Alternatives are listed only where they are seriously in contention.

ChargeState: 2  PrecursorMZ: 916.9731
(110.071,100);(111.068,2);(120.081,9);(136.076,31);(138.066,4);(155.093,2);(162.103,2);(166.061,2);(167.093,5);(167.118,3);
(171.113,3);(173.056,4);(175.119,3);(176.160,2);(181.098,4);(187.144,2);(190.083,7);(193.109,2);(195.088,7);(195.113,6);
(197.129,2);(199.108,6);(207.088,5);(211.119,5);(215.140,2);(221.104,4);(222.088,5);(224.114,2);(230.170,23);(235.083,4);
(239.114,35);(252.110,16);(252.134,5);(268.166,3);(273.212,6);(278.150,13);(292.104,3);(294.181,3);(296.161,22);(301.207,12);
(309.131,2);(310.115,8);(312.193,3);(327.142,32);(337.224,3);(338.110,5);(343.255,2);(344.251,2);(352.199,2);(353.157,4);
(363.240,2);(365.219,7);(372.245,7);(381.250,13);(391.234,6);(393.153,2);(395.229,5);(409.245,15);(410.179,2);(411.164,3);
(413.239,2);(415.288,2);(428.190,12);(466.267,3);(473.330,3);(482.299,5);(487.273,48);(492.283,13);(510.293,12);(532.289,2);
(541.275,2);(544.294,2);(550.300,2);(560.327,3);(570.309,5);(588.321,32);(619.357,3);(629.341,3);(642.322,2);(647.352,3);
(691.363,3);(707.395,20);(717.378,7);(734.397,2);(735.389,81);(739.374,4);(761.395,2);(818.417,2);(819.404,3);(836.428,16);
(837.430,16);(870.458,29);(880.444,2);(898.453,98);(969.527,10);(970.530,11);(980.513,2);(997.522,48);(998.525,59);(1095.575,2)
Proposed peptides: {"(tmt)-AADTFYVPPTITHNG": "high"}
Modifications: a TMT 6/10/11-plex tag on the N-terminus; Elemental formula: C81[13C]4H126N19[15N]O25; Calculated monoisotopic mass: 1831.9308 Da; Mass error: +0.5 ppm; Share of listed intensity explained: 87%; Source protein: LD24471p (LD24471, O77477); Neutral mass: 1831.932 Da; Order not shown by the fragments: N14-G15
Fragment annotation:
  110.071 H immonium
  120.081 F immonium
  136.076 Y immonium
  167.118 int PP-CO
  171.113 int PT-CO
  173.056 y2-NH3
  181.098 int PT-H2O
  187.144 int TI-CO
  190.083 y2
  195.113 int PP
  197.129 int VP
  199.108 int PT
  211.119 int TH-CO
  215.140 int TI
  221.104 int TH-H2O
  224.114 int HN-CO
  230.170 whole tag
  239.114 int TH
  252.110 int HN
  273.212 a1
  278.150 int PPT-H2O
  294.181 int VPP
  296.161 int PPT
  301.207 b1
  309.131 y3-H2O
  310.115 y3-NH3
  312.193 int PTI
  327.142 y3
  344.251 a2
  352.199 int ITH
  353.157 int THN
  372.245 b2
  395.229 int VPPT
  409.245 int PPTI
  410.179 y4-H2O
  411.164 y4-NH3
  413.239 int PTIT
  428.190 y4
  487.273 b3
  510.293 int PPTIT
  541.275 y5
  550.300 int PTITH
  560.327 a4
  570.309 b4-H2O
  588.321 b4
  642.322 y6
  647.352 int PPTITH
  707.395 a5
  717.378 b5-H2O
  735.389 b5
  739.374 y7
  818.417 y8-H2O
  819.404 y8-NH3
  836.428 y8
  837.430 y8 isotope
  870.458 b14-H2O^2+
  880.444 b6-H2O
  898.453 b6
  969.527 a7
  970.530 a7 isotope
  997.522 b7
  998.525 b7 isotope

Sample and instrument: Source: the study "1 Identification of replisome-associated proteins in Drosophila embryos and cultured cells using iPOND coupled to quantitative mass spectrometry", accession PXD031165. Sample origin: Drosophila melanogaster. Experimental condition: extract: iPOND streptavidin pull-down of EdU-labelled nascent chromatin; multiplexed conditions: EdU pulse and thymidine chase replicates. Proteolysis was carried out with trypsin. Peptide fragmentation: HCD.